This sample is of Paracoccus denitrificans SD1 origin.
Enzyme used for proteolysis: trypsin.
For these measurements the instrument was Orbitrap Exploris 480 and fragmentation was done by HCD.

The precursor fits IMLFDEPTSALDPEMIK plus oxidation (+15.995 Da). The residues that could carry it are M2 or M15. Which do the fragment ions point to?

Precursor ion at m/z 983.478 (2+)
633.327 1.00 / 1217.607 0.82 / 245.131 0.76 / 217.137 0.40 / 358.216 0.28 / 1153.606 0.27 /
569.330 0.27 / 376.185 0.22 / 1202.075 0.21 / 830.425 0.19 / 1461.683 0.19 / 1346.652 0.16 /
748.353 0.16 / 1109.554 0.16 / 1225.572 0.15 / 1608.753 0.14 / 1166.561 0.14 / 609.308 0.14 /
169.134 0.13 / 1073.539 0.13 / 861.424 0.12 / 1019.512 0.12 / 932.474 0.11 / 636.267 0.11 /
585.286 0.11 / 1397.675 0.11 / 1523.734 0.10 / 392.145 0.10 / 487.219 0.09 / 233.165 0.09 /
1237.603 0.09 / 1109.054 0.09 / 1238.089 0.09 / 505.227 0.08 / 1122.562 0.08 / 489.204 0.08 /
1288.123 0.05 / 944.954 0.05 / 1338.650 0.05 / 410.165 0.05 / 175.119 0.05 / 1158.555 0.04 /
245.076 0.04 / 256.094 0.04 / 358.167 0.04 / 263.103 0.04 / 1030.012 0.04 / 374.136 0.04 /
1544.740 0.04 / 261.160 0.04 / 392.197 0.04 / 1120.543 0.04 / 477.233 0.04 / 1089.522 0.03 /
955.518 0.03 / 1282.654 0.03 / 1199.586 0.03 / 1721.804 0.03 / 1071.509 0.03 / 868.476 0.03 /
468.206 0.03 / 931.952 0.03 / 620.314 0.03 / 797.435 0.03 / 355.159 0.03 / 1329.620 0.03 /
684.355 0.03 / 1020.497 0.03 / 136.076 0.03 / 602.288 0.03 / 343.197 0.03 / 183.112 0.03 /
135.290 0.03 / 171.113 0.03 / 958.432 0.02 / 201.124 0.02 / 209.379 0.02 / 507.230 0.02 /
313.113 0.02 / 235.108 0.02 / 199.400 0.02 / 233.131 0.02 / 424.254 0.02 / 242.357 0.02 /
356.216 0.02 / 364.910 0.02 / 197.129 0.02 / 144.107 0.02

The site that agrees with b2 at 245.131, y5 at 633.327 and y11 at 1217.607 is M15 and not M2. The modification resides on M15; written in full, IMLFDEPTSALDPEM(ox)IK.

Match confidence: secure, 99%
Peak annotations: 633.327 = y5, 1217.607 = y11, 245.131 = b2, 217.137 = a2, 358.216 = b3, 1153.606 = y11-CH4SO, 569.330 = y5-CH4SO, 376.185 = int. LFD, 1461.683 = y13, 1346.652 = y12, 748.353 = y6, 1608.753 = y14, 609.308 = y11 2+, 1019.512 = y9, 932.474 = y8, 585.286 = int. PTSALD, 1397.675 = y13-CH4SO, 392.145 = int. FDE, 487.219 = int. PEM(ox)I, 233.165 = int. LF-CO, 505.227 = int. LFDE, 245.076 = int. DE, 263.103 = int. FD, 374.136 = int. PEM(ox), 1544.740 = y14-CH4SO, 261.160 = int. LF, 392.197 = int. MLF, 1120.543 = y10, 1282.654 = y12-CH4SO, 1199.586 = y11-H2O, 868.476 = y8-CH4SO, 620.314 = b5, 797.435 = y7-CH4SO, 1329.620 = y12-NH3, 684.355 = y6-CH4SO, 507.230 = int. MLFD, 235.108 = int. FD-CO